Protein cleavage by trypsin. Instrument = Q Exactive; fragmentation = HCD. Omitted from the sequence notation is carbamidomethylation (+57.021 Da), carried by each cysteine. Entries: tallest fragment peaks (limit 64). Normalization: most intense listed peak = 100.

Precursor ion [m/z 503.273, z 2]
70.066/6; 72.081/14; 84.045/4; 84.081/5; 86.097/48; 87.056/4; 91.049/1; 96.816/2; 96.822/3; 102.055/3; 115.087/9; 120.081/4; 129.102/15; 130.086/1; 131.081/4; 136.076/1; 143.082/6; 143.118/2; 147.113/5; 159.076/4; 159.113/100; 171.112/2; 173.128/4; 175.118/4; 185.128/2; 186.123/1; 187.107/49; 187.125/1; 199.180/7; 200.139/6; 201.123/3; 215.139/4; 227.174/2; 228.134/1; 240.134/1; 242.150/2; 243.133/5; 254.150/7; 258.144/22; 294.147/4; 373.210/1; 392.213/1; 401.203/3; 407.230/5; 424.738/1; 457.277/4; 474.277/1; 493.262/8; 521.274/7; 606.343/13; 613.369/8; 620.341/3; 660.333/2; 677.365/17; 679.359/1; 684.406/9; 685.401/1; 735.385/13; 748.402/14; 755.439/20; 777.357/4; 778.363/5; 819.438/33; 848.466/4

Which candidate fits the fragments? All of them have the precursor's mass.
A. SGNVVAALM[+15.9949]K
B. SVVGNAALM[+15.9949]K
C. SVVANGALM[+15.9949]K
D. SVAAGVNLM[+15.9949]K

D
The b and y ions that match come to 3 for A, 5 for B, 5 for C and 10 for D.

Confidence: very high, 99%
Fragment matches: 72.081 [imm. V] | 84.081 [imm. K-NH3] | 86.097 [imm. L/I] | 87.056 [imm. N] | 115.087 [int(AA-CO)] | 129.102 [y1-H2O] | 130.086 [y1-NH3] | 143.082 [int(AA)] | 143.118 [int(VA-CO)] | 147.113 [y1] | 159.113 [a2] | 171.112 [int(VA)] | 187.107 [b2] | 200.139 [int(NL-CO)] | 228.134 [int(NL)] | 240.134 [b3-H2O] | 242.150 [int(VAA)] | 258.144 [b3] | 294.147 [y2] | 407.230 [y3] | 457.277 [y4-CH4SO] | 521.274 [y4] | 613.369 [y6-CH4SO] | 620.341 [y5] | 660.333 [y6-NH3] | 677.365 [y6] | 684.406 [y7-CH4SO] | 748.402 [y7] | 755.439 [y8-CH4SO] | 819.438 [y8]